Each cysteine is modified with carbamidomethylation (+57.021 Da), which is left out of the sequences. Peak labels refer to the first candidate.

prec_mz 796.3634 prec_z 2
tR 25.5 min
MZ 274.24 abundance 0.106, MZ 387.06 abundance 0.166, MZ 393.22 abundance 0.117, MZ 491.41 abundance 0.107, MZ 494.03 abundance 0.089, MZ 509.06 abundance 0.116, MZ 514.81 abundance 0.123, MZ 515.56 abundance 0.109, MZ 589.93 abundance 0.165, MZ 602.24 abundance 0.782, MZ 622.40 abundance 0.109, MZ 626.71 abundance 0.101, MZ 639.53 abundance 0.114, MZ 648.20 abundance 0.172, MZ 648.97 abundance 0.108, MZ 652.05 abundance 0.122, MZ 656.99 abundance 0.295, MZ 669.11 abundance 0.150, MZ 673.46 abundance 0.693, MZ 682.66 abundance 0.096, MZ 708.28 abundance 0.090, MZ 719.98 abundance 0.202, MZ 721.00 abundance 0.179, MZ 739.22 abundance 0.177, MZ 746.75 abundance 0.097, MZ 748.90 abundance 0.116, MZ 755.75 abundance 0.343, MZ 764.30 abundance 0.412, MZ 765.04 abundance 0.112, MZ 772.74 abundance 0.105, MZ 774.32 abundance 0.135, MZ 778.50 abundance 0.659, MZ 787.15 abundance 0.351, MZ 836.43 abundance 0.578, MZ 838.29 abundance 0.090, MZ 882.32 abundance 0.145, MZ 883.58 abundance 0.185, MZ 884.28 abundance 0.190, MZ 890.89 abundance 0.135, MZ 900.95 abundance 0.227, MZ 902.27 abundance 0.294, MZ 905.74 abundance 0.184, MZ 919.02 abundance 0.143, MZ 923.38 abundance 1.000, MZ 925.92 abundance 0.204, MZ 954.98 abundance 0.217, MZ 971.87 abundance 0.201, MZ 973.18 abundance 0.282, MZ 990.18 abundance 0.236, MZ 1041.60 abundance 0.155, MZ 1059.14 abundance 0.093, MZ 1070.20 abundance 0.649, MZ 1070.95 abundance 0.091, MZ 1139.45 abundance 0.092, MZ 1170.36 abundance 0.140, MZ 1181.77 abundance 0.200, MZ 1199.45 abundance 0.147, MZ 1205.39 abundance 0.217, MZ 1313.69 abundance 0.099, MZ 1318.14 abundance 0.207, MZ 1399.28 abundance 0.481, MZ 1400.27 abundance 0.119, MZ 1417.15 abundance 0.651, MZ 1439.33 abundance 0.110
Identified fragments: y(2) (274.24); y(3) (387.06); b(3) (393.22); a(4) (494.03); y(5) (602.24); b(5)-17 (652.05); b(5) (669.11); y(6) (673.46); b(6)-17 (739.22); p-18^2 (787.15); y(7) (836.43); b(7)-17 (902.27); b(7) (919.02); y(8) (923.38); b(8)-17 (973.18); b(8) (990.18); b(9)-18 (1059.14); y(9) (1070.20); y(10) (1199.45); b(10) (1205.39); y(11) (1313.69)
First choice: YDNEM[+15.9949]SYASQLVR
Conf.: very high
Other contenders: none
Elemental formula: C67H102N18O25S
Calculated monoisotopic mass: 1590.6984 Da
Precursor error: +8.7 ppm
Intensity explained: 45%
Source protein: Glyceraldehyde-3-phosphate dehydrogenase (C8U37_105161, A0A2T5IN64)
Residues: 313-325
Organism: Trichococcus patagoniensis
Termini: one end was not made by the enzyme

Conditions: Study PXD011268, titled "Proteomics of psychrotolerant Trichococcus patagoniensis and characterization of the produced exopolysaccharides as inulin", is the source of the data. Sample organism: Trichococcus patagoniensis. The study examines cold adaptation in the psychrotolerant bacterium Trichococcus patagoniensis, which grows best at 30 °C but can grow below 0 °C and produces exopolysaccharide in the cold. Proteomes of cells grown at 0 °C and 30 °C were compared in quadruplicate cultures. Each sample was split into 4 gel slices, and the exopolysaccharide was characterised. Conditions of this sample: strain: DSM 18806T; material: cells; treatment: growth at 0 °C; extract: French press lysate, in-gel tryptic digest; fraction: gel slice c. The peptides come from proteins digested with trypsin. These are CID spectra acquired on LTQ Orbitrap. Fragment m/z values are accurate only to about 0.5.